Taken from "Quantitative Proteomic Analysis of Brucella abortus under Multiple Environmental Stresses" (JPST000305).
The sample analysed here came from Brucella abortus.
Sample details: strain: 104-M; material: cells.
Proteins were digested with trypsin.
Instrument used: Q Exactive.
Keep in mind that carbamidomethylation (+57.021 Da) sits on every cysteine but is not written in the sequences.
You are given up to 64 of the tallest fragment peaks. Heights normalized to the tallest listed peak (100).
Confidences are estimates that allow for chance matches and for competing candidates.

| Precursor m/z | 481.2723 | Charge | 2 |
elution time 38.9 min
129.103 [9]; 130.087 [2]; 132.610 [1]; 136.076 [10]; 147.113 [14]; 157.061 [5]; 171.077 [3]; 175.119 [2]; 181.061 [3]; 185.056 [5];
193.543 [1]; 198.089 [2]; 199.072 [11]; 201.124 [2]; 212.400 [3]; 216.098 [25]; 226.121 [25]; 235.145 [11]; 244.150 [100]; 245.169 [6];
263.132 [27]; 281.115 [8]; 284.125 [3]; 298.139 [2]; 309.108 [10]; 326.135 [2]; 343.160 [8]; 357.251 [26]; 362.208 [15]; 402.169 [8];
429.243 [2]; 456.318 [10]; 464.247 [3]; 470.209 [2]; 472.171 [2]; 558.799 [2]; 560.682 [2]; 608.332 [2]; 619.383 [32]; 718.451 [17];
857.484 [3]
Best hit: NEVYVLPK, high, 99%
Formula: C45H72N10O13
Mass error: +2.1 ppm
Explained intensity: 40%
Backbone bonds with an ion: 5 of 7
From protein: Adenosylhomocysteinase (ahcY, Q57AG3)
Location: 415-422
Residues whose order the peaks leave open: N1-E2, L6-P7
What each peak is: 147.113 -> y1 | 357.251 -> y3 | 456.318 -> y4 | 619.383 -> y5 | 718.451 -> y6 | 343.160 -> b3 | 129.103 -> y1-H2O | 130.087 -> y1-NH3 | 326.135 -> b3-NH3 | 216.098 -> a2 | 362.208 -> int. VYV | 136.076 -> imm(Y)